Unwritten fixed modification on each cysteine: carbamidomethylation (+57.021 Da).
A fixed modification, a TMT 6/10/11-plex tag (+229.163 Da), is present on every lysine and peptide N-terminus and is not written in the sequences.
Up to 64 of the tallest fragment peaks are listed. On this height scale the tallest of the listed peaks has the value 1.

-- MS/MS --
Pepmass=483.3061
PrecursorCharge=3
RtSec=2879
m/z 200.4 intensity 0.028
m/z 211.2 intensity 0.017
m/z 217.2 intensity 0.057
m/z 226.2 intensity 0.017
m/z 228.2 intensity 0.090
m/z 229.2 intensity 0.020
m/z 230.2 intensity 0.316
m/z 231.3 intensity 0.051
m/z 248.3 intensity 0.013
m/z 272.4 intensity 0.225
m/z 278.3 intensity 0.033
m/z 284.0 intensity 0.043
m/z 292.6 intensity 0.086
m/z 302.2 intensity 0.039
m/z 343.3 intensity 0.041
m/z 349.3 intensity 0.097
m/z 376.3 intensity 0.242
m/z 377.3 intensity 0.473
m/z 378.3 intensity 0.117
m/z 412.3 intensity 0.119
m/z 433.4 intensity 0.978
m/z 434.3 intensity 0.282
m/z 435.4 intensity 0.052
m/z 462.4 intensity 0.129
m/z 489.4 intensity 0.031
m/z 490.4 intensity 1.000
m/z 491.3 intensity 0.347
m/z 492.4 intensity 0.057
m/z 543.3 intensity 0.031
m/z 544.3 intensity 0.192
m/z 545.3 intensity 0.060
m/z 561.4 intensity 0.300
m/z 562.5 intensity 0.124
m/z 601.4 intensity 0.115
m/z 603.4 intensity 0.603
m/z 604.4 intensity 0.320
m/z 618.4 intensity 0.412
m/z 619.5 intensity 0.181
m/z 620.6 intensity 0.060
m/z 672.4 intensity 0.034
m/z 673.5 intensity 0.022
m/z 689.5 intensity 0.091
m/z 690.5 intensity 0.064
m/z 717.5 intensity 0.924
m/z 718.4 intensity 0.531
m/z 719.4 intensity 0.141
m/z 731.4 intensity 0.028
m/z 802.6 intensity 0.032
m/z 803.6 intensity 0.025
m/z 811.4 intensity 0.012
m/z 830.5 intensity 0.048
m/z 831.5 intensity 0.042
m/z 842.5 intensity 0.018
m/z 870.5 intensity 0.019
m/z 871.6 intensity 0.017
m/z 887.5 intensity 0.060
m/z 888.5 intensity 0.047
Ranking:
#1 FLINLGQGK, probability 99%
Mods: only the fixed ones
Chemical formula: C62[13C]8H116N14[15N]2O16
Calculated monoisotopic mass: 1446.8964 Da
Mass error: +0.0 ppm
Share of listed intensity explained: 80%
Cleavages seen: 8 of 8
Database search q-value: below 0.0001
From protein: Galectin-2 (Lgals2, Q9CQW5)
Taxon: Mus musculus
Peak annotations: y2^2+ 217.2; a1 349.3; y1 376.3; b1 377.3; b1 isotope 378.3; y2 433.4; y2 isotope 434.3; a2 462.4; b2 490.4; b2 isotope 491.3; y3-H2O 543.3; y3-NH3 544.3; y3-NH3 isotope 545.3; y3 561.4; y3 isotope 562.5; y4-NH3 601.4; b3 603.4; b3 isotope 604.4; y4 618.4; y4 isotope 619.5; b4 717.5; b4 isotope 718.4; y5 731.4; b5 830.5; b6 887.5

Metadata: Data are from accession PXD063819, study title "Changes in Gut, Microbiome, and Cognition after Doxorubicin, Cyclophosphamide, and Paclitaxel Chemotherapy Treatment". The sample originates from Mus musculus. The proteins underwent trypsin digestion. Instrument = Orbitrap Eclipse. Fragments were measured at unit resolution, so match them within 0.5 m/z.